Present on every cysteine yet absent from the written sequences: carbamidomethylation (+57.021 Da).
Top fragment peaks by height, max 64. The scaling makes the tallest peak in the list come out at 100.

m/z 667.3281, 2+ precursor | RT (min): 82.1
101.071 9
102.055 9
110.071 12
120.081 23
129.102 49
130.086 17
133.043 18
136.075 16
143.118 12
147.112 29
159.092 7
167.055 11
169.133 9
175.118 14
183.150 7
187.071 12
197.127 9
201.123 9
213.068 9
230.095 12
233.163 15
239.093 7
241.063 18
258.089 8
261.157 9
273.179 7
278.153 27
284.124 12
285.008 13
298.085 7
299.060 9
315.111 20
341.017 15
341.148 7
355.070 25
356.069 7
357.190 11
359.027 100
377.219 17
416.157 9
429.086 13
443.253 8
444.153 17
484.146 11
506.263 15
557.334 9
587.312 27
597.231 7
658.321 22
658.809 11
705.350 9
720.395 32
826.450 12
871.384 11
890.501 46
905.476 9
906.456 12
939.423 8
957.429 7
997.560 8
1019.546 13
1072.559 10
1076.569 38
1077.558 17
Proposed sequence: CPGEGITIEVMK, 99%
Theoretical neutral mass: 1332.6418 Da; Mass error: -0.1 ppm; Intensity explained: 46%; Bond coverage: 9 of 11; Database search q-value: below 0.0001; Protein match: Fatty acid beta-hydroxylating cytochrome P450 (BATR1942_19655, A0ABN3ZH56); Position in protein: 365-376; Protein's organism: Bacillus atrophaeus; Neutral mass: 1332.642 Da
Marked peaks: 102.055: imm(E) | 129.102: y1-H2O | 130.086: y1-NH3 | 133.043: a1 | 147.112: y1 | 230.095: a2 | 258.089: b2 | 278.153: y2 | 284.124: int. PGE | 315.111: b3 | 377.219: y3 | 416.157: a4 | 444.153: b4 | 506.263: y4 | 587.312: y11^2 | 658.321: precursor-H2O^2 | 658.809: precursor-NH3^2 | 720.395: y6 | 890.501: y8 | 939.423: b9-H2O | 957.429: b9 | 1019.546: y9 | 1076.569: y10

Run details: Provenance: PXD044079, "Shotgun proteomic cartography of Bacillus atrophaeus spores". The sample was sourced from Bacillus atrophaeus ATCC 9372. The sample: strain: ATCC 9372; material: spores; extract: SDS-PAGE single band, trypsin digest. The digest was prepared with trypsin. Spectrometer: Q Exactive HF.